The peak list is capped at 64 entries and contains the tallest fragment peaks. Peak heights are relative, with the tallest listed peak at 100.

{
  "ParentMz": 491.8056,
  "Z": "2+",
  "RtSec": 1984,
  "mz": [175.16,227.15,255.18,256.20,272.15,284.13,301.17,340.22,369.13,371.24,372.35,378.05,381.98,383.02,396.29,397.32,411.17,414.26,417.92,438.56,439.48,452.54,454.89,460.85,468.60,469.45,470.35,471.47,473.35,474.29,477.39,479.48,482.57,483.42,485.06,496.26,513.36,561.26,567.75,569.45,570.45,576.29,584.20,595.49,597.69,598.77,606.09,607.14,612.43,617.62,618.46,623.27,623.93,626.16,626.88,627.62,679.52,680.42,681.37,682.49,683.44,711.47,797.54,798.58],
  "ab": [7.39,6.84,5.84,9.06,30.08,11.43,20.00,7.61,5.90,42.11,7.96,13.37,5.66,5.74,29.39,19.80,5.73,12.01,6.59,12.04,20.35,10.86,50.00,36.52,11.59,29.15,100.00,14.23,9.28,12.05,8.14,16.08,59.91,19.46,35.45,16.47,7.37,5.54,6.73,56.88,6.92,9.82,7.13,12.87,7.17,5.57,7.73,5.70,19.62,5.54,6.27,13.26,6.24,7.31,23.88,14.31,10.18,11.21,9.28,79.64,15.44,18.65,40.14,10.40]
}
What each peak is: 175.16 (y1), 272.15 (y2), 371.24 (y3), 470.35 (y4), 569.45 (y5), 682.49 (y6), 797.54 (y7), 301.17 (b2), 414.26 (b3), 513.36 (b4), 612.43 (b5), 711.47 (b6), 255.18 (y2-NH3), 284.13 (b2-NH3), 396.29 (b3-H2O), 496.26 (b4-NH3), 482.57 (parent-H2O(2+)), 372.35 (y3 iso1), 471.47 (y4 iso1), 570.45 (y5 iso1), 683.44 (y6 iso1), 798.58 (y7 iso1)
Ranked matches:
* (+57.02)-KDLVVVPR - 75%
* K(+57.02)DLVVVPR - 15%
The peaks do not settle the modification site.
Source protein: Small ribosomal subunit protein uS5 (rpsE, A6QJ75) | Protein positions: 69-76 | Species: Staphylococcus aureus | Measured neutral mass: 981.597 Da

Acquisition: The sample was prepared from Staphylococcus aureus subsp. aureus str. Newman. Experimental condition: strain: Newman; material: cells; medium: chemically defined medium without methionine; treatment: methionine addition after methionine deprivation; dose: 10 mM methionine; time: 240 min after methionine addition; method: Orbitrap Elite, label-free. Peptides were produced with trypsin as the protease. Which fragmentation method? CID. Fragment masses are of low resolution, good to about 0.5 m/z.